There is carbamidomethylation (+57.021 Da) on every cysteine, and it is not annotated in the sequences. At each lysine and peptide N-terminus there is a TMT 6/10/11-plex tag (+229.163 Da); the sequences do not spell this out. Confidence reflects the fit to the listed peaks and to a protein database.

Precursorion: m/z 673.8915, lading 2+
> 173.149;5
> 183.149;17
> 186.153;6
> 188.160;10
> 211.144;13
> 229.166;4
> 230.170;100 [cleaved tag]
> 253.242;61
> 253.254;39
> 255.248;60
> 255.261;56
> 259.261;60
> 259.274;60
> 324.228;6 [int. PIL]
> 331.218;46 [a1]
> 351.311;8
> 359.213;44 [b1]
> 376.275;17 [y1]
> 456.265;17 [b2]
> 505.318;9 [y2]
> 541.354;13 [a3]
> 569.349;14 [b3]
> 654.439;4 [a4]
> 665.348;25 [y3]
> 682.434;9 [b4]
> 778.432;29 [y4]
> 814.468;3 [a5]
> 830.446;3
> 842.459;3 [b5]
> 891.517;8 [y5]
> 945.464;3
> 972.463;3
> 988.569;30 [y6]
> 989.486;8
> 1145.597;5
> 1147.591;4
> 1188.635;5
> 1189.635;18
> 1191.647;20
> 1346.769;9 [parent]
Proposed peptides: {"EPILCEK": 0.99}
Modifications: only the fixed ones; Formula: C54[13C]8H105N11[15N]2O17S; Mass error: +0.2 ppm; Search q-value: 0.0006; Measured neutral mass: 1345.768 Da; Residues the ladder does not order: none

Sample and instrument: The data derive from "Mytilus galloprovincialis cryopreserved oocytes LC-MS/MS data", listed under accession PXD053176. The sample material stems from Mytilus galloprovincialis. The sample: material: oocytes; multiplexed conditions: seawater control, DMSO 1.5 M, ethylene glycol 1.5 M, each cryoprotectant with flash freezing or monitored slow freezing; fraction: 3. Proteolytic enzyme: trypsin. Source instrument: LTQ Orbitrap Elite.